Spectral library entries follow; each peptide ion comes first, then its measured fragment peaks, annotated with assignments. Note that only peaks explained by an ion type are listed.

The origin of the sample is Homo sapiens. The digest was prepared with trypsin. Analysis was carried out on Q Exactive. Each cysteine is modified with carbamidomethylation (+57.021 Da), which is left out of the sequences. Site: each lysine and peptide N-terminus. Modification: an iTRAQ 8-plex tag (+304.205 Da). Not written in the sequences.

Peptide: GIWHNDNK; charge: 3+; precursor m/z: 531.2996
BEGIN PEAKS
110.072 / 100 imm(H)
159.092 / 1 imm(W)
305.209 / 5 cleaved tag
362.230 / 3 b1
451.316 / 7 y1
456.758 / 3 b5++
475.315 / 3 b2
514.269 / 2 b6++
565.357 / 10 y2
680.385 / 6 y3
END PEAKS
ID confidence: high, 95%

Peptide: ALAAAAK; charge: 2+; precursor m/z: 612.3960
BEGIN PEAKS
305.209 / 30 cleaved tag
348.252 / 8 a1
376.246 / 100 b1
433.305 / 8 y1-H2O
451.315 / 44 y1
461.339 / 9 a2
489.331 / 38 b2
522.352 / 18 y2
560.368 / 41 b3
593.389 / 14 y3
631.406 / 36 b4
664.427 / 15 y4
702.440 / 28 b5
735.467 / 16 y5
773.478 / 18 b6
848.544 / 9 y6
END PEAKS
ID confidence: very high, 99%

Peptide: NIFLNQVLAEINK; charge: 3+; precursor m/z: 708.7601
BEGIN PEAKS
101.071 / 14 imm(Q)
102.055 / 17 imm(E)
305.209 / 32 cleaved tag
419.251 / 50 b1
451.314 / 99 y1
504.340 / 17 a2
532.335 / 85 b2
548.331 / 19 y2-NH3
565.357 / 65 y2
678.441 / 32 y3
679.406 / 100 b3
792.489 / 52 b4
807.483 / 18 y4
878.521 / 25 y5
906.530 / 22 b5
991.609 / 15 y6
1034.591 / 53 b6
1133.658 / 13 b7
END PEAKS
ID confidence: very high, 99%

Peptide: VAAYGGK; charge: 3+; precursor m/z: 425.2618
BEGIN PEAKS
136.076 / 100 imm(Y)
221.092 / 2 internal-YG
226.161 / 2 y1++
254.672 / 2 y2++
305.209 / 15 cleaved tag
376.284 / 7 a1
404.278 / 35 b1
419.253 / 4 precursor-H2O+++
447.320 / 2 a2
451.315 / 25 y1
475.315 / 42 b2
508.337 / 8 y2
518.357 / 5 a3
546.352 / 28 b3
565.355 / 16 y3
728.424 / 2 y4
END PEAKS
ID confidence: very high, 98%